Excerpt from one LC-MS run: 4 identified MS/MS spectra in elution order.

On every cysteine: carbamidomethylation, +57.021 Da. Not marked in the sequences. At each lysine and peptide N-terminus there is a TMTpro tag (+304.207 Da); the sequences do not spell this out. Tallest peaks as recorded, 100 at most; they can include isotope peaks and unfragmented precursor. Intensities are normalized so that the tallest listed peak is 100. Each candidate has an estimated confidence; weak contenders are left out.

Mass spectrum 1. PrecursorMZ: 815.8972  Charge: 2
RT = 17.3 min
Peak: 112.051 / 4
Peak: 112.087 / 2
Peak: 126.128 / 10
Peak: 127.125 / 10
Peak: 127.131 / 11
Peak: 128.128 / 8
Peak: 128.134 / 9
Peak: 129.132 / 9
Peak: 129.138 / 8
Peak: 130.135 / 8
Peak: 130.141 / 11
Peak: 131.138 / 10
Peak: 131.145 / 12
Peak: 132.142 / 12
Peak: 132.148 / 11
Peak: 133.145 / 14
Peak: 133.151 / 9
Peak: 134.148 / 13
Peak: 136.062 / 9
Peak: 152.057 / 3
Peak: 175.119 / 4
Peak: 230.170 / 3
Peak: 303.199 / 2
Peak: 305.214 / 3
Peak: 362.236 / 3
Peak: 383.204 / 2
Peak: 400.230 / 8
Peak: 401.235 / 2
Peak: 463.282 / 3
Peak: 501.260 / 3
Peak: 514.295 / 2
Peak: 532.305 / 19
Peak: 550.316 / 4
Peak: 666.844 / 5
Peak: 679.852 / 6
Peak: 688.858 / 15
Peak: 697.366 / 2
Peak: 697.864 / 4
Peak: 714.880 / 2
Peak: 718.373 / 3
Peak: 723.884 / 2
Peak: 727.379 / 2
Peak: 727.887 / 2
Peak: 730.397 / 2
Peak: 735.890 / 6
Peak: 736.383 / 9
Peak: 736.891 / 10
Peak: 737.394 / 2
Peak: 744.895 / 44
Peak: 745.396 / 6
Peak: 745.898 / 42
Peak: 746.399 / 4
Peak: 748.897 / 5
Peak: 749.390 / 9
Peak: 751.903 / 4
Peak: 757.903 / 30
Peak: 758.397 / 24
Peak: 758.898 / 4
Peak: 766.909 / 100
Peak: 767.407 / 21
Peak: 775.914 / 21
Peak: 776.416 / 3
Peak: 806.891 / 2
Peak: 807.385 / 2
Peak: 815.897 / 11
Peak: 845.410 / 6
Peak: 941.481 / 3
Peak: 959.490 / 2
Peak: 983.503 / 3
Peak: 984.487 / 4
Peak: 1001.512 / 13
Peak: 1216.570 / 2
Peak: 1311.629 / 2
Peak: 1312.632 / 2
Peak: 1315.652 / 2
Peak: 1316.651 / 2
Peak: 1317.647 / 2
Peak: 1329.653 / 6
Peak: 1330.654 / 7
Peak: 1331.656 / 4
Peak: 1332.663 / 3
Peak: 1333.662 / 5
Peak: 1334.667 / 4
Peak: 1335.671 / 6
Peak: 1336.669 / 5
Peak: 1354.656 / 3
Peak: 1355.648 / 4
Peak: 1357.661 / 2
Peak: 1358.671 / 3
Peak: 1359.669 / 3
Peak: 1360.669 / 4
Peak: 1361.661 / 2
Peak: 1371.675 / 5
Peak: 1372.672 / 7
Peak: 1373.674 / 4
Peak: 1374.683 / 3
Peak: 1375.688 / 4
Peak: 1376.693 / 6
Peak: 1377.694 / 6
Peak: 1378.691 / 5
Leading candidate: GTS(ph)PSSSSRPQR
Certainty: 0.99
Calculated monoisotopic mass: 1629.7797 Da; Error: +0.1 ppm; Protein: Nuclear pore complex protein Nup93 (NUP93, Q8N1F7); Observed mass: 1629.780 Da
Fragment annotation: 112.09 -> Imm-R-17, 126.13 -> tag reporter, 127.13 -> tag reporter, 127.13 -> tag reporter, 128.13 -> tag reporter, 128.13 -> tag reporter, 129.13 -> tag reporter, 129.14 -> tag reporter, 130.14 -> tag reporter, 130.14 -> tag reporter, 131.14 -> tag reporter, 131.15 -> tag reporter, 132.14 -> tag reporter, 132.15 -> tag reporter, 133.15 -> tag reporter, 133.15 -> tag reporter, 134.15 -> tag reporter, 175.12 -> y1, 305.21 -> cleaved tag, 362.24 -> b1, 383.20 -> y3-17, 400.23 -> y3, 401.24 -> y3 iso1, 463.28 -> b2, 501.26 -> y9(2+), 532.31 -> b3-98, 679.85 -> b11-98(2+), 730.40 -> y6, 766.91 -> precursor-98(2+), 767.41 -> precursor-98(2+) iso1, 806.89 -> precursor-18(2+), 807.39 -> precursor-17(2+), 815.90 -> precursor(2+), 983.50 -> y9-18, 984.49 -> y9-17, 1001.51 -> y9

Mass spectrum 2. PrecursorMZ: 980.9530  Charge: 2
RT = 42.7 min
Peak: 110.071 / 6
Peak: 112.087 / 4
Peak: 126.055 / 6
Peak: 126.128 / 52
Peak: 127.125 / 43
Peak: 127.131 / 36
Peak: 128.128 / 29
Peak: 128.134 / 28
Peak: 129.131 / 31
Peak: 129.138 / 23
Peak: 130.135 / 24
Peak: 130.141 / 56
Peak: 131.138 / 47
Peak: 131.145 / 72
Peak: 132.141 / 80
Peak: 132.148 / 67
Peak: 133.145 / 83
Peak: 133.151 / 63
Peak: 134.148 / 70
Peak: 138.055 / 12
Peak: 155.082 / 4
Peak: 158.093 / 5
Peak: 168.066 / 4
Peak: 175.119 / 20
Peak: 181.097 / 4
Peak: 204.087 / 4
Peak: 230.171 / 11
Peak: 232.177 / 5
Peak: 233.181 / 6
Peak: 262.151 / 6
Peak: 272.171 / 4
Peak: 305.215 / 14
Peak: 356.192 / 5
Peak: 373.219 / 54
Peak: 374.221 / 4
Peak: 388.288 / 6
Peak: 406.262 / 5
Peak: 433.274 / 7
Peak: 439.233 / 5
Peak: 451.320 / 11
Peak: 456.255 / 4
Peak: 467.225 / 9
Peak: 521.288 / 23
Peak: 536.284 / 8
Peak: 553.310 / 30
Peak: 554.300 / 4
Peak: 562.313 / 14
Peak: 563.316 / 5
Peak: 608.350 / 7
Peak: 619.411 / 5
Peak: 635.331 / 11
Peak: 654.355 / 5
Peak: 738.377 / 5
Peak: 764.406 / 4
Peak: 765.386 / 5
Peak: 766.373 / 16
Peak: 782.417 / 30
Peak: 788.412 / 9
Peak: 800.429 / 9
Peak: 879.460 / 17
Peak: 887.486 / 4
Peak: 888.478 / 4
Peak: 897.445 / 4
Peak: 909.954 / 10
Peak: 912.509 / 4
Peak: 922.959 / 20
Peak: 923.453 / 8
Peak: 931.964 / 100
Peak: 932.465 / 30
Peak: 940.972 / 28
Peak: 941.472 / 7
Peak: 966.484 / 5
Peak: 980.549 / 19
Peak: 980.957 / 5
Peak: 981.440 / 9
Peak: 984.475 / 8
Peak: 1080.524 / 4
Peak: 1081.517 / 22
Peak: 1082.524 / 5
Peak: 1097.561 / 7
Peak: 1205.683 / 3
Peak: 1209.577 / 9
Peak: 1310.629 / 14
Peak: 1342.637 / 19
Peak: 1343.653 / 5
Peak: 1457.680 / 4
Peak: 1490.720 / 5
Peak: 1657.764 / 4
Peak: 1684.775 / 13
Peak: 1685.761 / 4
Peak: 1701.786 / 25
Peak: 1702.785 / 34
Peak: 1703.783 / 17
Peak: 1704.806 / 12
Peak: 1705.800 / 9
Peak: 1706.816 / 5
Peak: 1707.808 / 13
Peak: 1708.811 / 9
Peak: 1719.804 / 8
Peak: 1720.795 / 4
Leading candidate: TDNMLSDQTPT(ph)PTR
Certainty: 0.99
Calculated monoisotopic mass: 1959.8934 Da; Error: -1.0 ppm; Protein: Cyclic AMP-responsive element-binding protein 5 (CREB5, Q02930); Observed mass: 1959.891 Da
Fragment annotation: 112.09 -> Imm-R-17, 126.13 -> tag reporter, 127.13 -> tag reporter, 127.13 -> tag reporter, 128.13 -> tag reporter, 128.13 -> tag reporter, 129.13 -> tag reporter, 129.14 -> tag reporter, 130.14 -> tag reporter, 130.14 -> tag reporter, 131.14 -> tag reporter, 131.15 -> tag reporter, 132.14 -> tag reporter, 132.15 -> tag reporter, 133.15 -> tag reporter, 133.15 -> tag reporter, 134.15 -> tag reporter, 158.09 -> y1-17, 175.12 -> y1, 305.22 -> cleaved tag, 356.19 -> y3-17, 373.22 -> y3, 374.22 -> y3 iso1, 406.26 -> b1, 456.26 -> y4-98, 521.29 -> b2, 553.31 -> y5-98, 635.33 -> b3, 654.36 -> y6-98, 738.38 -> a4, 766.37 -> b4, 782.42 -> y7-98, 879.46 -> b5, 897.45 -> y8-98, 931.96 -> precursor-98(2+), 932.47 -> precursor-98(2+) iso1, 966.48 -> b6, 980.96 -> precursor(2+), 984.48 -> y9-98, 1081.52 -> b7, 1082.52 -> b7 iso1, 1097.56 -> y10-98, 1209.58 -> b8, 1310.63 -> b9, 1342.64 -> y12-98, 1457.68 -> y13-98, 1490.72 -> b11-98

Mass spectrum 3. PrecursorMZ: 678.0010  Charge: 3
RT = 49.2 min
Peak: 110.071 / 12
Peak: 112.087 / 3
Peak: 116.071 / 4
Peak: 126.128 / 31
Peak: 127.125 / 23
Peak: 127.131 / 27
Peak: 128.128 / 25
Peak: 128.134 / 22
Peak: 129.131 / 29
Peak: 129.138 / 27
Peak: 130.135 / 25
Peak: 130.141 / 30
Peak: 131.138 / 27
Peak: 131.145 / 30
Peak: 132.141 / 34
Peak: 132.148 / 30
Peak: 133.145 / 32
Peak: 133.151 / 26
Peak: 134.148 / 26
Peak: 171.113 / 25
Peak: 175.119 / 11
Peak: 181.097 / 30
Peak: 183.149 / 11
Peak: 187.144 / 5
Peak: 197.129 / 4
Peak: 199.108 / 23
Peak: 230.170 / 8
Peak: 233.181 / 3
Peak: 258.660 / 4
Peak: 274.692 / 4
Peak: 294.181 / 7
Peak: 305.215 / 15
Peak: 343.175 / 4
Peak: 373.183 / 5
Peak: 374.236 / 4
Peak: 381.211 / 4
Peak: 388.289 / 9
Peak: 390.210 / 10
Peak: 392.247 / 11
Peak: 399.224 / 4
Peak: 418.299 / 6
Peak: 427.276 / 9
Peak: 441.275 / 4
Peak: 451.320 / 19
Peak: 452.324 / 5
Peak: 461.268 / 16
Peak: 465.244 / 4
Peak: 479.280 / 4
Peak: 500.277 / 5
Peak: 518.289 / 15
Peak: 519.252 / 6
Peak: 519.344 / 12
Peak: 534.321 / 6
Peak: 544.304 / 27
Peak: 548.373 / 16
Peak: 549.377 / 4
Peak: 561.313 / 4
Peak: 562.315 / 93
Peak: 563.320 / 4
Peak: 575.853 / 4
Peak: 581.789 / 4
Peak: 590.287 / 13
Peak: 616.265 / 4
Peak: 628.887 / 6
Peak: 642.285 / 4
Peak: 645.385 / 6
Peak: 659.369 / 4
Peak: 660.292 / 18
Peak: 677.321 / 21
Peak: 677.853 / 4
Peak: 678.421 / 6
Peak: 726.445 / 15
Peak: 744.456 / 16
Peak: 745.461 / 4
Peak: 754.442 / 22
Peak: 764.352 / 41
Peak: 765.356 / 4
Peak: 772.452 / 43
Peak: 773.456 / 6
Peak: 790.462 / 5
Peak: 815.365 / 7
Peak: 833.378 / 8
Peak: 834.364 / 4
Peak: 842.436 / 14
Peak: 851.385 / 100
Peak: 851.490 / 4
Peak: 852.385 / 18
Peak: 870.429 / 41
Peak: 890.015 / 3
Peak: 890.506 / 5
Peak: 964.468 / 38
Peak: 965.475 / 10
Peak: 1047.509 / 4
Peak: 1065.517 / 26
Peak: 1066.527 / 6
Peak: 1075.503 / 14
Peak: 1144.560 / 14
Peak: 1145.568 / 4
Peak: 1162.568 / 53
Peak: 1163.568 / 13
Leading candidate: SST(ph)PLPTISSSAENTR
Certainty: 0.90
Other possibilities: SS(ph)TPLPTISSSAENTR 0.05
Calculated monoisotopic mass: 2030.9846 Da; Error: -1.7 ppm; Protein: Lamina-associated polypeptide 2, isoform alpha (TMPO, P42166); Observed mass: 2030.981 Da
Fragment annotation (top candidate): 112.09 -> Imm-R-17, 126.13 -> tag reporter, 127.13 -> tag reporter, 127.13 -> tag reporter, 128.13 -> tag reporter, 128.13 -> tag reporter, 129.13 -> tag reporter, 129.14 -> tag reporter, 130.14 -> tag reporter, 130.14 -> tag reporter, 131.14 -> tag reporter, 131.15 -> tag reporter, 132.14 -> tag reporter, 132.15 -> tag reporter, 133.15 -> tag reporter, 133.15 -> tag reporter, 134.15 -> tag reporter, 171.11 -> internal PT-28, 175.12 -> y1, 181.10 -> internal PT-18, 199.11 -> internal PT, 305.22 -> cleaved tag, 373.18 -> y3-17, 390.21 -> y3, 392.25 -> b1, 399.22 -> internal PTIS, 461.27 -> b2-18, 479.28 -> b2, 519.25 -> y4, 562.32 -> b3-98, 563.32 -> b3-98 iso1, 581.79 -> y11(2+), 590.29 -> y5, 642.29 -> b3-18, 659.37 -> b4-98, 660.29 -> b3, 764.35 -> y7, 765.36 -> y7 iso1, 772.45 -> b5-98, 773.46 -> b5-98 iso1, 833.38 -> y8-18, 834.36 -> y8-17, 842.44 -> a5, 851.39 -> y8, 852.39 -> y8 iso1, 870.43 -> b5, 964.47 -> y9, 965.48 -> y9 iso1, 1047.51 -> y10-18, 1065.52 -> y10, 1066.53 -> y10 iso1, 1144.56 -> y11-18, 1145.57 -> y11-18 iso1, 1162.57 -> y11, 1163.57 -> y11 iso1

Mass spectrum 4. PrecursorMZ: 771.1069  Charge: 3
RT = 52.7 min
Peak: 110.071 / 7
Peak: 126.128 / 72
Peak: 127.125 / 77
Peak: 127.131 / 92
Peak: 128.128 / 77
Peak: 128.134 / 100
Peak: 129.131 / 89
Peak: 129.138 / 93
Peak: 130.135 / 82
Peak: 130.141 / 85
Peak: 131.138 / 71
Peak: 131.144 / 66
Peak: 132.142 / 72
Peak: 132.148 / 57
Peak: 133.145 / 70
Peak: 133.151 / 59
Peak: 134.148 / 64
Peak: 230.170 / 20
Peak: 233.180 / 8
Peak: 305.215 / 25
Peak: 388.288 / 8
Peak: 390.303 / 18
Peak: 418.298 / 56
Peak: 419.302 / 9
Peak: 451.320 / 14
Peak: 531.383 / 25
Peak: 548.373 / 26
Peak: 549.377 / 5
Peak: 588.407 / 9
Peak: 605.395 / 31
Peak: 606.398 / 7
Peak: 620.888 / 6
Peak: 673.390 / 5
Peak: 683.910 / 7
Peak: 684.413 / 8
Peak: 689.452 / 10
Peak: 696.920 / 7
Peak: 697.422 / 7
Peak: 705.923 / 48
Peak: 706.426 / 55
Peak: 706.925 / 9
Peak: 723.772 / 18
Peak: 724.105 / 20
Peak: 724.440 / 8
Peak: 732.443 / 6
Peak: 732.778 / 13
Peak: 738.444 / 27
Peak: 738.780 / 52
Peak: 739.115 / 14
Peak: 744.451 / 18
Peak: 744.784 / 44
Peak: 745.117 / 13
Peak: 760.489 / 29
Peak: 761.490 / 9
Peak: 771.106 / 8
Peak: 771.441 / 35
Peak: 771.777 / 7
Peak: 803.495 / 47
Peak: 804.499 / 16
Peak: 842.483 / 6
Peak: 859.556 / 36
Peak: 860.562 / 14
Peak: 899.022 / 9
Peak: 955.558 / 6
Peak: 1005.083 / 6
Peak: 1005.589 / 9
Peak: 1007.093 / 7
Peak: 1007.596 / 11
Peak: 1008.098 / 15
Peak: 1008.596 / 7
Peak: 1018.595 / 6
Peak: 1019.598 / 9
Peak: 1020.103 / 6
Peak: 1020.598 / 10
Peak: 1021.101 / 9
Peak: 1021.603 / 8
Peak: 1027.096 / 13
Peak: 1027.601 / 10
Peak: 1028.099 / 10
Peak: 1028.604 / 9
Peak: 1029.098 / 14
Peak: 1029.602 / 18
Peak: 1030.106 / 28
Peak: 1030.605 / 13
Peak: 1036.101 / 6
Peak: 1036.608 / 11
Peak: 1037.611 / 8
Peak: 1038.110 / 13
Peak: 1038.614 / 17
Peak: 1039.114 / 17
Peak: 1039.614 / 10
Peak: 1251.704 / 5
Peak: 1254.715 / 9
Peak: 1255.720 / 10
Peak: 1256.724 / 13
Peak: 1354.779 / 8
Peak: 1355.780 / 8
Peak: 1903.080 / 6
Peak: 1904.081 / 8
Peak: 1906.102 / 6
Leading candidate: LIGTAVPQRTS(ph)PTGPK
Certainty: 0.90
Other possibilities: LIGTAVPQRT(ph)SPTGPK 0.05
Calculated monoisotopic mass: 2310.2958 Da; Error: +1.3 ppm; Protein: Microtubule-associated protein RP/EB family member 3 (MAPRE3, Q9UPY8); Observed mass: 2310.299 Da
Fragment annotation (top candidate): 126.13 -> tag reporter, 127.13 -> tag reporter, 127.13 -> tag reporter, 128.13 -> tag reporter, 128.13 -> tag reporter, 129.13 -> tag reporter, 129.14 -> tag reporter, 130.14 -> tag reporter, 130.14 -> tag reporter, 131.14 -> tag reporter, 131.14 -> tag reporter, 132.14 -> tag reporter, 132.15 -> tag reporter, 133.15 -> tag reporter, 133.15 -> tag reporter, 134.15 -> tag reporter, 305.22 -> cleaved tag, 390.30 -> a1, 418.30 -> b1, 419.30 -> b1 iso1, 451.32 -> y1, 531.38 -> b2, 548.37 -> y2, 549.38 -> y2 iso1, 588.41 -> b3, 605.40 -> y3, 606.40 -> y3 iso1, 620.89 -> b9(2+), 689.45 -> b4, 705.92 -> b11-98(2+), 706.43 -> b11-98(2+) iso1, 706.93 -> b11-98(2+) iso2, 738.44 -> precursor-98(3+), 738.78 -> precursor-98(3+) iso1, 739.12 -> precursor-98(3+) iso2, 760.49 -> b5, 761.49 -> b5 iso1, 771.11 -> precursor(3+), 803.50 -> y5, 804.50 -> y5 iso1, 859.56 -> b6, 860.56 -> b6 iso1, 1354.78 -> y10-98, 1355.78 -> y10-98 iso1

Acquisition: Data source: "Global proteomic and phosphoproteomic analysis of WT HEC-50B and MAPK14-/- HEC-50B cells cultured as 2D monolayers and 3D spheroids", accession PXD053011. The sample originates from Homo sapiens. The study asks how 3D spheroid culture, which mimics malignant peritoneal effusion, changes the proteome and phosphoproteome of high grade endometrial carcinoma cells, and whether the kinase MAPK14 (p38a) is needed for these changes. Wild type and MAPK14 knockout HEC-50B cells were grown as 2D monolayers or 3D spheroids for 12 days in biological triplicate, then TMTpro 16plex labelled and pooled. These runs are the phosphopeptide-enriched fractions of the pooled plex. enzyme=trypsin. Spectra were acquired by HCD fragmentation; the instrument was Orbitrap Exploris 480.